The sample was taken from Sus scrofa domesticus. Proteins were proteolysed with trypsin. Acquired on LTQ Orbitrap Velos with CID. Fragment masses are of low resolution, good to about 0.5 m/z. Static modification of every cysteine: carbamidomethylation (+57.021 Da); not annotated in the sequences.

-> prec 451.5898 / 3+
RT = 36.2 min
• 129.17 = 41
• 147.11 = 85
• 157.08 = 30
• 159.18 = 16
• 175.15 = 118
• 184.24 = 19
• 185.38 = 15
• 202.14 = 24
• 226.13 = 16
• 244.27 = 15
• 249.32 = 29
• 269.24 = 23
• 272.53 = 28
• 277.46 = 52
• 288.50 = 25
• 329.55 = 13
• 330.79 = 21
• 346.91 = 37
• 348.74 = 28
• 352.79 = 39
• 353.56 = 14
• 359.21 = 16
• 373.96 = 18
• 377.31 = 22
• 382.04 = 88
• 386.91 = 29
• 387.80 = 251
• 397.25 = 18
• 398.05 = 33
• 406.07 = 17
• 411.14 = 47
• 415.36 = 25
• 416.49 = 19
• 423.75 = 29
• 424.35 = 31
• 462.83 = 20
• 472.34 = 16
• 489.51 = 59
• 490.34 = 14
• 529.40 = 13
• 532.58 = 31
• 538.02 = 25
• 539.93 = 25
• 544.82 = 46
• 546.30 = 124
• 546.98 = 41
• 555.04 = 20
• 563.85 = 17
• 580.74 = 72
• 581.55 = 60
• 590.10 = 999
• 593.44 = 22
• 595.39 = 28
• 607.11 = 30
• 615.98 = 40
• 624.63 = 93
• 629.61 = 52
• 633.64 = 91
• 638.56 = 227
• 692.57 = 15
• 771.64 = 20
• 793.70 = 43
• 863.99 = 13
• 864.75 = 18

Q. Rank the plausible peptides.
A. SSSNIATIKYLR
Confidence in the match: very high

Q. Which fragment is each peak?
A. 288.50 y2+; 793.70 y6+; 546.30 y9++; 633.64 y11++; 387.80 b8++; 624.63 y11-H2O++; 147.11 a2+; 175.15 y1+ or b2+; 590.10 y10++ or b11++

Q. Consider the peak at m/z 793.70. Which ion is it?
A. Peak m/z 793.70 -> y6+: the last 6 residues (TIKYLR), charge 1+.